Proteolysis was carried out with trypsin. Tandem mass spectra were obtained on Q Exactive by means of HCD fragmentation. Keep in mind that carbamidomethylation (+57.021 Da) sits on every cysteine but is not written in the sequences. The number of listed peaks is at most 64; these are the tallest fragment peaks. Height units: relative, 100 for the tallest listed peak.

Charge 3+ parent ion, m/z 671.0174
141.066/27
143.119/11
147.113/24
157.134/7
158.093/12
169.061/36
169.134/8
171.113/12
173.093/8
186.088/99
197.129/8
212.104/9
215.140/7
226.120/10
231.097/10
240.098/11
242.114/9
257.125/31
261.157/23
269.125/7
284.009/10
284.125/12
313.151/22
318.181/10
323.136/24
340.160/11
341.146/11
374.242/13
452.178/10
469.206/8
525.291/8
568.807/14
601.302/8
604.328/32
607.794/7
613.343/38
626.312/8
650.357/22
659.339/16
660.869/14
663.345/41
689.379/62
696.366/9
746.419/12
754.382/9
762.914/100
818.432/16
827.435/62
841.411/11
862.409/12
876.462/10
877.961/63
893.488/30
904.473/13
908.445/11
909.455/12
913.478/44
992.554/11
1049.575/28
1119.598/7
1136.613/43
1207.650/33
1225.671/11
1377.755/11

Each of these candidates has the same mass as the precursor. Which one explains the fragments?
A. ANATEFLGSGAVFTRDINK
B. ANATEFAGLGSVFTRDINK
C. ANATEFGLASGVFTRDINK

ANATEFGLASGVFTRDINK, option C. Counting the matched b and y ions gives 16 for A, 16 for B and 21 for C.

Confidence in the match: probable
Fragment matches: 147.113 y1, 261.157 y2, 374.242 y3, 746.419 y6, 893.488 y7, 992.554 y8, 1049.575 y9, 525.291 y9++, 1136.613 y10, 568.807 y10++, 1207.650 y11, 604.328 y11++, 660.869 y12++, 1377.755 y13, 689.379 y13++, 762.914 y14++, 827.435 y15++, 877.961 y16++, 913.478 y17++, 186.088 b2, 257.125 b3, 876.462 y7-NH3, 818.432 y15-H2O++, 904.473 y17-H2O++, 169.061 b2-NH3, 240.098 b3-NH3, 340.160 b4-H2O, 341.146 b4-NH3, 469.206 b5-H2O, 158.093 a2, 143.119 internal-GL-CO, 171.113 internal-GL, 173.093 internal-AT, 231.097 internal-TE, 318.181 internal-FGL